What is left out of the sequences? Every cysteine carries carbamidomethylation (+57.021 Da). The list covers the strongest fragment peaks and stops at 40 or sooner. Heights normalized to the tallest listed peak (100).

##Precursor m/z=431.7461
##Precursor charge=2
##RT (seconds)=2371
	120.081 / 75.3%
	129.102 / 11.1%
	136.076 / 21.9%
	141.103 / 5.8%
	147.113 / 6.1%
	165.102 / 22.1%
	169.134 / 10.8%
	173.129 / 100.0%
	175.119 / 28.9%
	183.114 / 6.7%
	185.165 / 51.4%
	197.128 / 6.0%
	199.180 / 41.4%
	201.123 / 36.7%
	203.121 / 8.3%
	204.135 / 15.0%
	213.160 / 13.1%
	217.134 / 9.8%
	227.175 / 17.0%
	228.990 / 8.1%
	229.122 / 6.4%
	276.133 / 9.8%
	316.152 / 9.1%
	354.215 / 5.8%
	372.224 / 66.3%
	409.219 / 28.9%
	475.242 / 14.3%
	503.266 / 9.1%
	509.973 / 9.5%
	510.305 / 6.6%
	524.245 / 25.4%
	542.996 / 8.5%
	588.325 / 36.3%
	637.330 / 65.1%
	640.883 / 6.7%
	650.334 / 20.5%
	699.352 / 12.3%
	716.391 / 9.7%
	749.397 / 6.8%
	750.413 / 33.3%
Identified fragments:
* 147.113 = y1 +K
* 204.135 = y2 +G
* 372.224 = y4 +PA
* 503.266 = y5 +M
* 650.334 = y6 +F
* 749.397 = y7 +V
* 213.160 = b2 +IV
* 588.325 = b5 +FMP
* 716.391 = b7 +AG
* 129.102 = y1-H2O
* 354.215 = y4-H2O
* 185.165 = a2
* 475.242 = int. VFMP
* 120.081 = Imm-F
Shortlist:
#1 IVFMPAGK (confidence 99%)
Mods: none
Elemental formula: C41H67N9O9S
Calculated mass: 861.4782 Da
Error: -0.7 ppm
Cleavages seen: 7 of 7
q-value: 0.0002
Order not fixed by the main ion series: none

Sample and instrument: The sample: organism: Metallosphaera javensis; material: whole cells; treatment: none (host monoculture). Digestion of the proteins employed trypsin. Peptides were fragmented with HCD and the spectra were recorded on Orbitrap Exploris 480.